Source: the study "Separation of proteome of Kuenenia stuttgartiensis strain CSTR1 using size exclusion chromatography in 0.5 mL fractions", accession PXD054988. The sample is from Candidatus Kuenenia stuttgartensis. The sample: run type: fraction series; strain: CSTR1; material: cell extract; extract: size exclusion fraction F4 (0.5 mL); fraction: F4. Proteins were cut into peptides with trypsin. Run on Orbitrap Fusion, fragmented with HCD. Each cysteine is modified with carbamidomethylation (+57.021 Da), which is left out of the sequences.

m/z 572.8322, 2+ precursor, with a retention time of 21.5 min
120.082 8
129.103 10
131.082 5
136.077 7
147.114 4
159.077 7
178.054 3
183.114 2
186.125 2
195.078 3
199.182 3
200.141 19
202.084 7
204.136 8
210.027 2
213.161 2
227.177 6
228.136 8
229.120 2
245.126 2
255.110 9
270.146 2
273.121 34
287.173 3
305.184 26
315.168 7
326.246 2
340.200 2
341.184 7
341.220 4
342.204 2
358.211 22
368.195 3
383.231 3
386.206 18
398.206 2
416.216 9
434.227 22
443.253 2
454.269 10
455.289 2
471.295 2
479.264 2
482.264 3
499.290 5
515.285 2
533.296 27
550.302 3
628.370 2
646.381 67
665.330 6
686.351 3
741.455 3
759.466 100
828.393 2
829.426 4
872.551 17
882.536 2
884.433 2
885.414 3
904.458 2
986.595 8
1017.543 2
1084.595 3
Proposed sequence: ASNIILVETGK, confident
Chemical formula: C50H89N13O17
Calculated mass: 1143.6499 Da
Backbone bonds with an ion: 9 of 10
Interpreted peaks: 147.114 (y1+); 204.136 (y2+); 305.184 (y3+); 434.227 (y4+); 533.296 (y5+); 646.381 (y6+); 759.466 (y7+); 872.551 (y8+); 986.595 (y9+); 159.077 (b2+); 273.121 (b3+); 386.206 (b4+); 499.290 (b5+); 129.103 (y1-H2O+); 186.125 (y2-H2O+); 287.173 (y3-H2O+); 416.216 (y4-H2O+); 515.285 (y5-H2O+); 628.370 (y6-H2O+); 741.455 (y7-H2O+); 255.110 (b3-H2O+); 368.195 (b4-H2O+); 482.264 (b5-NH3+); 131.082 (a2+); 245.126 (a3+); 358.211 (a4+); 471.295 (a5+); 199.182 (internal-II-CO); 200.141 (internal-NI-CO); 202.084 (internal-SN); 213.161 (internal-LV); 227.177 (internal-II); 228.136 (internal-NI); 229.120 (internal-VE); 315.168 (internal-SNI); 326.246 (internal-ILV); 341.220 (internal-NII); 342.204 (internal-LVE); 443.253 (internal-LVET); 455.289 (internal-ILVE)